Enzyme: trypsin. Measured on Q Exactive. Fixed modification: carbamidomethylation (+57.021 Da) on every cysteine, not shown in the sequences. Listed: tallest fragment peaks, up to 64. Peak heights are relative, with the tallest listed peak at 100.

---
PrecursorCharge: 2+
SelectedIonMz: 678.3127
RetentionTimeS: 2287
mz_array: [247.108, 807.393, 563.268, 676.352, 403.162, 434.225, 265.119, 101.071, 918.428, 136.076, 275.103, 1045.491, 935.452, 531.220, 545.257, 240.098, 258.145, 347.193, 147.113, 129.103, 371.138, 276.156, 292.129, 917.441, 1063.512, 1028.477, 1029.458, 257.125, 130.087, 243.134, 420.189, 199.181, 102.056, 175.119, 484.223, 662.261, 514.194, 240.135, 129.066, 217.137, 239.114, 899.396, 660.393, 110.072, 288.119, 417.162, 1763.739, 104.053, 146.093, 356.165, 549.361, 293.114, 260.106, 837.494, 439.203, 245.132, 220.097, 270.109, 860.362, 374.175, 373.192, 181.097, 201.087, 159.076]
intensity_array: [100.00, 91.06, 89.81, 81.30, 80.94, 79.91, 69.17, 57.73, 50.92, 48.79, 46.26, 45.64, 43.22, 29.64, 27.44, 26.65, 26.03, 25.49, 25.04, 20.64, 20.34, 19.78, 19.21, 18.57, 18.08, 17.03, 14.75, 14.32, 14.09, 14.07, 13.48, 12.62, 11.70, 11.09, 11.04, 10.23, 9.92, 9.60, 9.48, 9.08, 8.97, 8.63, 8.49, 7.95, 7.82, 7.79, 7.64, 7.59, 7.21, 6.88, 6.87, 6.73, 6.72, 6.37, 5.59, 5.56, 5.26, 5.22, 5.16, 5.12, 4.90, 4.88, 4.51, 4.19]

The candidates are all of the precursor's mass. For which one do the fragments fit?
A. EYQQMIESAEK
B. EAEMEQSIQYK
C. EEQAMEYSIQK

Answer: A (EYQQMIESAEK).

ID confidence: 99%
Fragment ions: 101.071 -> imm Q, 102.056 -> a1, 104.053 -> imm M, 129.103 -> y1-H2O, 130.087 -> y1-NH3, 136.076 -> imm Y, 147.113 -> y1, 159.076 -> internal SA, 201.087 -> internal AE, 217.137 -> internal MI-CO, 243.134 -> internal IE, 245.132 -> internal MI, 257.125 -> internal QQ, 258.145 -> y2-H2O, 260.106 -> internal QM, 265.119 -> a2, 270.109 -> internal ESA-H2O, 275.103 -> b2-H2O, 276.156 -> y2, 288.119 -> internal ESA, 292.129 -> internal YQ, 293.114 -> b2, 347.193 -> y3, 356.165 -> internal MIE-H2O, 373.192 -> internal QMI, 374.175 -> internal MIE, 403.162 -> b3-H2O, 417.162 -> internal ESAE, 420.189 -> internal YQQ, 434.225 -> y4, 531.220 -> b4-H2O, 545.257 -> y5-H2O, 563.268 -> y5, 662.261 -> b5-H2O, 676.352 -> y6, 807.393 -> y7, 917.441 -> y8-H2O, 918.428 -> y8-NH3, 935.452 -> y8, 1045.491 -> y9-H2O, 1063.512 -> y9